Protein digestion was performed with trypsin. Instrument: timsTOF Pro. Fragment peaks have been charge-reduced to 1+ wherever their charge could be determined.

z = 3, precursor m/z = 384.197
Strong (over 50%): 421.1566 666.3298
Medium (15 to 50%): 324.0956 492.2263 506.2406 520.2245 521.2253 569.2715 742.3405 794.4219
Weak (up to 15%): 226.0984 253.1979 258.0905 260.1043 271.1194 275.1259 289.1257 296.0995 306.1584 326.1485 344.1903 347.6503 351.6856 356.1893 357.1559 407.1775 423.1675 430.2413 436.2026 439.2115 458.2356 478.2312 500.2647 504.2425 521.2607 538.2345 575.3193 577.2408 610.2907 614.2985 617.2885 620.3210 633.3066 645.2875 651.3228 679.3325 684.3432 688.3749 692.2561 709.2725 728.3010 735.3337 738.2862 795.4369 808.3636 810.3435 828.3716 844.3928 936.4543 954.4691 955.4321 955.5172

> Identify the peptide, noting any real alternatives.
1. PVC(cam)KPC(cam)YVK (0.95)

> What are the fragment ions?
569.2715: y4, 666.3298: y5, 794.4219: y6, 954.4691: y7, 357.1559: b3, 742.3405: b6, 421.1566: int(PC(cam)Y), 423.1675: int(C(cam)YV), 520.2245: int(PC(cam)YV)

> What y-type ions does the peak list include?
y4, y5, y6 and y7.

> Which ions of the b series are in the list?
b3 and b6.

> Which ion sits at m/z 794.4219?
m/z 794.4219: y6, the last 6 residues (KPCYVK), charge 1+.

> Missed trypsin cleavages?
No, none.